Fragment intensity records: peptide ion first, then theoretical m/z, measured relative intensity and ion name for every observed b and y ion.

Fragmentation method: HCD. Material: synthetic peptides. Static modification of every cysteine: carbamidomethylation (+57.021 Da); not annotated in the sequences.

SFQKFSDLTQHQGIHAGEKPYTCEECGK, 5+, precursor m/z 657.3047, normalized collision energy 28
mz 147.113 abund 23 <y1+>
mz 204.134 abund 24 <y2+>
mz 235.108 abund 63 <b2+>
mz 363.166 abund 21 <b3+>
mz 364.165 abund 38 <y3+>
mz 391.644 abund 8 <y6++>
mz 420.698 abund 16 <b7++>
mz 442.168 abund 6 <y7++>
mz 477.240 abund 5 <b8++>
mz 491.261 abund 6 <b4+>
mz 493.208 abund 19 <y4+>
mz 510.218 abund 5 <y13+++>
mz 527.764 abund 12 <b9++>
mz 555.905 abund 36 <y14+++>
mz 572.226 abund 37 <y9++>
mz 585.625 abund 13 <b15+++>
mz 609.304 abund 6 <b16+++>
mz 612.607 abund 7 <y16+++>
mz 622.250 abund 25 <y5+>
mz 628.311 abund 19 <b17+++>
mz 636.273 abund 30 <y10++>
mz 638.330 abund 19 <b5+>
mz 655.293 abund 17 <y17+++>
mz 660.323 abund 13 <b11++>
mz 671.326 abund 7 <b18+++>
mz 700.979 abund 100 <y18+++>
mz 714.024 abund 14 <b19+++>
mz 724.352 abund 15 <b12++>
mz 725.362 abund 13 <b6+>
mz 729.305 abund 38 <y12++>
mz 743.665 abund 14 <y19+++>
mz 752.863 abund 20 <b13++>
mz 764.824 abund 66 <y13++>
mz 777.348 abund 49 <y20+++>
mz 782.281 abund 36 <y6+>
mz 800.729 abund 7 <b21+++>
mz 809.405 abund 22 <b14++>
mz 815.042 abund 14 <y21+++>
mz 833.353 abund 27 <y14++>
mz 840.389 abund 62 <b7+>
mz 853.385 abund 9 <y22+++>
mz 877.934 abund 7 <b15++>
mz 882.395 abund 18 <y23+++>
mz 883.328 abund 35 <y7+>
mz 918.406 abund 23 <y16++>
mz 931.418 abund 29 <y24+++>
mz 953.473 abund 19 <b8+>
mz 982.435 abund 19 <y17++>
mz 1050.965 abund 10 <y18++>
mz 1054.520 abund 8 <b9+>
mz 1143.445 abund 43 <y9+>

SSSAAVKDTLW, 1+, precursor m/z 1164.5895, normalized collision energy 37
mz 175.071 abund 9 <b2+>
mz 205.097 abund 7 <y1+>
mz 262.103 abund 13 <b3+>
mz 333.140 abund 48 <b4+>
mz 404.178 abund 100 <b5+>
mz 503.246 abund 17 <b6+>
mz 662.351 abund 22 <y5+>
mz 746.368 abund 33 <b8+>

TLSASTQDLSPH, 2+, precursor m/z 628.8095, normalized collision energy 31
mz 156.077 abund 45 <y1+>
mz 215.139 abund 100 <b2+>
mz 253.130 abund 64 <y2+>
mz 302.171 abund 24 <b3+>
mz 340.162 abund 48 <y3+>
mz 453.246 abund 19 <y4+>
mz 568.273 abund 39 <y5+>
mz 696.331 abund 14 <y6+>
mz 797.379 abund 36 <y7+>
mz 884.411 abund 45 <y8+>
mz 955.448 abund 25 <y9+>
mz 1042.480 abund 88 <y10+>

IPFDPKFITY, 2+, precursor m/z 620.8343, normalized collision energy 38
mz 182.081 abund 100 <y1+>
mz 211.144 abund 31 <b2+>
mz 283.129 abund 87 <y2+>
mz 396.213 abund 4 <y3+>
mz 423.231 abund 11 <b7++>
mz 473.239 abund 20 <b4+>
mz 564.292 abund 4 <y9++>
mz 671.376 abund 13 <y5+>
mz 698.387 abund 11 <b6+>
mz 768.429 abund 91 <y6+>
mz 845.456 abund 39 <b7+>
mz 883.456 abund 12 <y7+>
mz 1030.524 abund 12 <y8+>
mz 1127.577 abund 7 <y9+>

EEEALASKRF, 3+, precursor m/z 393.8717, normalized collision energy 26
mz 166.086 abund 1 <y1+>
mz 225.645 abund 1 <y3++>
mz 259.092 abund 3 <b2+>
mz 269.161 abund 10 <y4++>
mz 304.679 abund 69 <y5++>
mz 322.187 abund 4 <y2+>
mz 361.221 abund 54 <y6++>
mz 388.135 abund 1 <b3+>
mz 396.740 abund 87 <y7++>
mz 450.282 abund 8 <y3+>
mz 459.172 abund 1 <b4+>
mz 461.261 abund 100 <y8++>
mz 507.764 abund 29 <b9++>
mz 525.783 abund 14 <y9++>
mz 537.314 abund 30 <y4+>
mz 572.256 abund 1 <b5+>
mz 608.352 abund 36 <y5+>
mz 721.436 abund 7 <y6+>
mz 792.473 abund 2 <y7+>

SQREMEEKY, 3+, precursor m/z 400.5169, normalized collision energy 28
mz 182.081 abund 100 <y1+>
mz 216.098 abund 19 <b2+>
mz 251.124 abund 9 <b4++>
mz 310.176 abund 44 <y2+>
mz 372.199 abund 49 <b3+>
mz 439.219 abund 36 <y3+>
mz 492.726 abund 63 <y7++>
mz 501.242 abund 48 <b4+>
mz 556.756 abund 42 <y8++>
mz 568.261 abund 33 <y4+>
mz 632.282 abund 22 <b5+>
mz 761.325 abund 12 <b6+>
mz 890.367 abund 14 <b7+>

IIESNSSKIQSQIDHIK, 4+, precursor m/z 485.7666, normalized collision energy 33
mz 147.113 abund 100 <y1+>
mz 227.175 abund 50 <b2+>
mz 260.197 abund 26 <y2+>
mz 397.256 abund 39 <y3+>
mz 420.732 abund 15 <y7++>
mz 512.283 abund 62 <y4+>
mz 541.304 abund 13 <y9++>
mz 605.351 abund 20 <y10++>
mz 625.367 abund 69 <y5+>
mz 648.867 abund 27 <y11++>
mz 658.346 abund 13 <b12++>
mz 692.383 abund 35 <y12++>
mz 731.357 abund 13 <b7+>
mz 749.405 abund 45 <y13++>
mz 753.425 abund 16 <y6+>
mz 792.921 abund 66 <y14++>
mz 840.457 abund 63 <y7+>
mz 857.442 abund 40 <y15++>
mz 968.516 abund 32 <y8+>
mz 1081.600 abund 32 <y9+>